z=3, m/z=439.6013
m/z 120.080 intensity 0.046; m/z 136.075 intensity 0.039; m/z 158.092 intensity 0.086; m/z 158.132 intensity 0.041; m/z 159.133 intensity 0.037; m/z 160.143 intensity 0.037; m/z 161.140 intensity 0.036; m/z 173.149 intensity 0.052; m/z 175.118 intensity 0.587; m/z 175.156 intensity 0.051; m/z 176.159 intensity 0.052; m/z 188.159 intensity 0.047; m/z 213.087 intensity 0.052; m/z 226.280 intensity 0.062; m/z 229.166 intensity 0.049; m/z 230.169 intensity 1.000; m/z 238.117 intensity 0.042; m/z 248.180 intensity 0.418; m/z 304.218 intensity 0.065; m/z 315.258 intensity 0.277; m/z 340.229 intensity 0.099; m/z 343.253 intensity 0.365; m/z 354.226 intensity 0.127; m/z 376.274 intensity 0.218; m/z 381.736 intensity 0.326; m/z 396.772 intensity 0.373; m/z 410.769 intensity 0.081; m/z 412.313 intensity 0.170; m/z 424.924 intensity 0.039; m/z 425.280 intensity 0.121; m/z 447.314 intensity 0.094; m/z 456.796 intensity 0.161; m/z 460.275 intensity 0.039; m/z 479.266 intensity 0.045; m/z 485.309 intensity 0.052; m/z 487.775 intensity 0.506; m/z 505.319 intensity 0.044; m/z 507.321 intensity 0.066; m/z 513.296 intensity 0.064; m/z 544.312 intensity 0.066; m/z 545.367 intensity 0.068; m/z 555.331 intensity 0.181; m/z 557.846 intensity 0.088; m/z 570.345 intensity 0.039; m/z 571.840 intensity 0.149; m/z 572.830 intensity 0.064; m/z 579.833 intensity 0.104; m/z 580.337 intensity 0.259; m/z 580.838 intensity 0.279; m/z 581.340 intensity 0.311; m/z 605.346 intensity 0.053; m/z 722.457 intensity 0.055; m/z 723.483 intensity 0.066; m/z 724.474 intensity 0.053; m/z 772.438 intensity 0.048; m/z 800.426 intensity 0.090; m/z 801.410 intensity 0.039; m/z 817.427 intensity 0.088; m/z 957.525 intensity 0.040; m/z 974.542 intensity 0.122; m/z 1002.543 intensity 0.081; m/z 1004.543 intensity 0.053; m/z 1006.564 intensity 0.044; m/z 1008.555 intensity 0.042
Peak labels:
y1+ +R 175.118
y4++ +K(+229.16)TE 381.736
y6+ +PD 974.542
y6++ 487.775
b1+ +(+229.16)-I 343.253
b3+ +PD 555.331
b4++ +K(+229.16) 456.796
b5++ +T 507.321
b6++ +E 571.840
y1-NH3+ 158.092
y6-NH3++ 479.266
a1+ 315.258
a2+ 412.313
internal-PDK(+229.16) 570.345
internal-PDK(+229.16)TE 800.426
tag ion 230.169
Call: (+229.16)-IPDK(+229.16)TER, 95%
Modifications: a TMT 6/10/11-plex tag on the N-terminus and a TMT 6/10/11-plex tag on K4
Chemical formula: C52[13C]8H103N13[15N]2O17
Monoisotopic mass: 1315.7865 Da
Mass error: -3.4 ppm
Explained intensity: 49%
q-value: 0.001
Source protein: Rho GTPase-activating protein 5 (ARHGAP5, Q13017)
Protein's organism: Homo sapiens
Precursor neutral mass: 1315.782 Da

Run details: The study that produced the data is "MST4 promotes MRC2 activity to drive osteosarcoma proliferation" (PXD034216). Source species: Homo sapiens. Experimental condition: strain: SaOS-2; material: osteosarcoma cells; tmt mix: MST4 overexpression and empty vector control, three replicates each. The protease used was trypsin. Data were collected with HCD fragmentation on Orbitrap Fusion.